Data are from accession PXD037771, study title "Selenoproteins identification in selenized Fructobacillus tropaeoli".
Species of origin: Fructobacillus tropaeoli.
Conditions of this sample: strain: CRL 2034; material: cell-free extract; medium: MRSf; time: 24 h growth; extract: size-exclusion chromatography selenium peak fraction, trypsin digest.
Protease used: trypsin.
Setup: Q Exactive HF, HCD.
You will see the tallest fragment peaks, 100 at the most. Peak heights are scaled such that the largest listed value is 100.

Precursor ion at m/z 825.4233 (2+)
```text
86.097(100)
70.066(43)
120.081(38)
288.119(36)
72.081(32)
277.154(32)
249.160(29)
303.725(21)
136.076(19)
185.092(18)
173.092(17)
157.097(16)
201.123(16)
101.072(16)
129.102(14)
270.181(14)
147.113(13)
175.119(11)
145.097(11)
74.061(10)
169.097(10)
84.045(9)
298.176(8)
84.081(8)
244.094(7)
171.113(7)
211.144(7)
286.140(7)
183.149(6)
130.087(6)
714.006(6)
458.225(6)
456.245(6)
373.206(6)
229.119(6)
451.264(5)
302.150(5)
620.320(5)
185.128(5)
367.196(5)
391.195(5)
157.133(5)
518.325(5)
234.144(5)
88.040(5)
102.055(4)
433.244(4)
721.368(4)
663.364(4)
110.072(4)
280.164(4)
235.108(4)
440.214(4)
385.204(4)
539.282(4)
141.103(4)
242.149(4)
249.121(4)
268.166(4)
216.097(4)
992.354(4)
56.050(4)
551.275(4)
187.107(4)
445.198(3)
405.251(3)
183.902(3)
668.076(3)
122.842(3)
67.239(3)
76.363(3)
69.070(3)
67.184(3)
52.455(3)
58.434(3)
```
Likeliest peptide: TADIGVAMGITGTEVSK (90%)
Elemental formula: C69H120N18O26S
Mass error: -1.3 ppm
Intensity explained: 42%
Protein match: P-type Ca(2+) transporter (pacL, A0A3F3H4F5)
Residues: 635-651
Measured neutral mass: 1648.832 Da
What each peak is:
mz,ion
72.08,immonium V
74.06,a1
84.05,immonium E-H2O
84.08,immonium K-NH3
86.10,immonium L/I
88.04,immonium D
102.06,immonium E
129.10,y1-H2O
130.09,y1-NH3
145.10,a2
147.11,y1
173.09,b2
234.14,y2
270.18,int. IGV
286.14,int. DIG
288.12,b3
302.15,int. VAM
373.21,int. ITGT
440.21,b5-H2O
458.23,b5
539.28,b6-H2O
620.32,y6
721.37,y7